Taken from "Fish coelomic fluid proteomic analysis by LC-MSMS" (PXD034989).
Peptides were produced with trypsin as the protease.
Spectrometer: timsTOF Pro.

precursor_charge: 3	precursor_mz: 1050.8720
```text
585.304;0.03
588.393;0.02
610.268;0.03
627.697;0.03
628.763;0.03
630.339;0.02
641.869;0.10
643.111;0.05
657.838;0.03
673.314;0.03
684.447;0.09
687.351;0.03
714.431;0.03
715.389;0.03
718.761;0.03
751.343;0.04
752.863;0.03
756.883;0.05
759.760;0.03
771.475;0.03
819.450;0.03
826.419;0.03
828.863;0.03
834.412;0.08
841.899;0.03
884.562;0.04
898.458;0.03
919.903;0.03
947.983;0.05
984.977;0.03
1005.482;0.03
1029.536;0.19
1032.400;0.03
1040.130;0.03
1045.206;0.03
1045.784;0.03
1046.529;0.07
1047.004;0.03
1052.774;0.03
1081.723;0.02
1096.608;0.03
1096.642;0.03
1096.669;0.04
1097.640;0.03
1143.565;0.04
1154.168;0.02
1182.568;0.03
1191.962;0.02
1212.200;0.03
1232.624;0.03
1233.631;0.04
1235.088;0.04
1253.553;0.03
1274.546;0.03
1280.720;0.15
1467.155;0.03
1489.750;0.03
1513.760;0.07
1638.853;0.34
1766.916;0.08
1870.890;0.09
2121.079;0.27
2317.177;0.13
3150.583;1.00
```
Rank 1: KEVMAAGFPVPEGAGAPNM[Oxidation]PSPDISPLVTVR
ID confidence: 0.90
Calculated monoisotopic mass: 3149.5889 Da
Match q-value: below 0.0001
Observed mass: 3149.594 Da
Annotated peaks:
```text
585.304;0.03 "?"
588.393;0.02 "?"
610.268;0.03 "?"
627.697;0.03 "?"
628.763;0.03 "?"
630.339;0.02 "b6"
641.869;0.10 "?"
643.111;0.05 "?"
657.838;0.03 "?"
673.314;0.03 "?"
684.447;0.09 "y6"
687.351;0.03 "b7"
714.431;0.03 "?"
715.389;0.03 "?"
718.761;0.03 "?"
751.343;0.04 "?"
752.863;0.03 "?"
756.883;0.05 "b16 2+"
759.760;0.03 "?"
771.475;0.03 "y7"
819.450;0.03 "?"
826.419;0.03 "?"
828.863;0.03 "?"
834.412;0.08 "b8"
841.899;0.03 "?"
884.562;0.04 "y8"
898.458;0.03 "?"
919.903;0.03 "?"
947.983;0.05 "y19 2+"
984.977;0.03 "?"
1005.482;0.03 "?"
1029.536;0.19 "precursor-CH4SO 3+"
1032.400;0.03 "?"
1040.130;0.03 "?"
1045.206;0.03 "precursor-NH3 3+"
1045.784;0.03 "?"
1046.529;0.07 "?"
1047.004;0.03 "?"
1052.774;0.03 "?"
1081.723;0.02 "?"
1096.608;0.03 "?"
1096.642;0.03 "y10"
1096.669;0.04 "?"
1097.640;0.03 "y10 isotope"
1143.565;0.04 "?"
1154.168;0.02 "?"
1182.568;0.03 "?"
1191.962;0.02 "?"
1212.200;0.03 "?"
1232.624;0.03 "y24 2+"
1233.631;0.04 "?"
1235.088;0.04 "?"
1253.553;0.03 "?"
1274.546;0.03 "?"
1280.720;0.15 "y12"
1467.155;0.03 "?"
1489.750;0.03 "?"
1513.760;0.07 "?"
1638.853;0.34 "y15"
1766.916;0.08 "y17"
1870.890;0.09 "b19"
2121.079;0.27 "y21"
2317.177;0.13 "y23"
3150.583;1.00 "?"
```